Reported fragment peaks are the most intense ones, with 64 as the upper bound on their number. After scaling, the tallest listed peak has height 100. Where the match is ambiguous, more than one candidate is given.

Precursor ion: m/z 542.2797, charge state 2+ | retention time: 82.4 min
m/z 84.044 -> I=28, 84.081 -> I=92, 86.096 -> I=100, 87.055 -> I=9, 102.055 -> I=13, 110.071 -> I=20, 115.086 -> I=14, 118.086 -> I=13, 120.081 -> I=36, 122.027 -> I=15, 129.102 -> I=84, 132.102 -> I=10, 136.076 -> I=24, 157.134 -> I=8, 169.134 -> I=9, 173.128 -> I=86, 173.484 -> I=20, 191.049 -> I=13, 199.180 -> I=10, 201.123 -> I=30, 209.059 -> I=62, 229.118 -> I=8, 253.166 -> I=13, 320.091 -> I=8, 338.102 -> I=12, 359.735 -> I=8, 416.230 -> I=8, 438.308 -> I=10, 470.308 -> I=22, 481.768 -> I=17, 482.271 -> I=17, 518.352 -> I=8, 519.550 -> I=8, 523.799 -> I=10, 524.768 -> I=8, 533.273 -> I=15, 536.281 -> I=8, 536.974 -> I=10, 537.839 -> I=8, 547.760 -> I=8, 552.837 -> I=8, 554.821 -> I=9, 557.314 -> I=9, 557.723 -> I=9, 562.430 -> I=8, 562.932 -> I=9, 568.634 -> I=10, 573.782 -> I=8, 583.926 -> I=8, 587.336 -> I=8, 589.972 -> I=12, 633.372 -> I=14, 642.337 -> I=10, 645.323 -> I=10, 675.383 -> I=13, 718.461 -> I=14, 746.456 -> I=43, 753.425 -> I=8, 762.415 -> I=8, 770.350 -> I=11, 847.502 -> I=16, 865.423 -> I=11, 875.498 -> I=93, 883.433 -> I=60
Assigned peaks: immonium L/I 86.096, b7 875.498, a2 173.128, y2 209.059, y7 883.433, b6 746.456, b2 201.123, immonium E-H2O 84.044, immonium Y 136.076, b4 470.308, b8²⁺ isotope 482.271, b8²⁺ 481.768, a7 847.502, parent-H2O²⁺ 533.273, y1 122.027, b5 633.372, a6 718.461, immonium E 102.055, y2-H2O 191.049, y3 338.102, y6 770.350, y7-H2O 865.423, y3-H2O 320.091
First choice: SILRYLESC - 0.99
Modified residues: none
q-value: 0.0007
Protein: Period circadian protein homolog 1 (PER1, O15534)
Position in protein: 633-641
Precursor neutral mass: 1082.545 Da
Residues whose order the peaks leave open: S1-I2

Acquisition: The sample under study is from Homo sapiens. Experimental condition: run type: fraction series; strain: SK-N-MC expressing HLA-A*02:01; material: cells; health: Ewing sarcoma; treatment: interferon gamma; dose: 100 IU/mL; time: 24 h; extract: HLA class I peptides (bb7.2 immunoprecipitation); fraction: 5. The peptides were analyzed without enzymatic digestion. How were the spectra acquired? On Orbitrap Fusion, using HCD.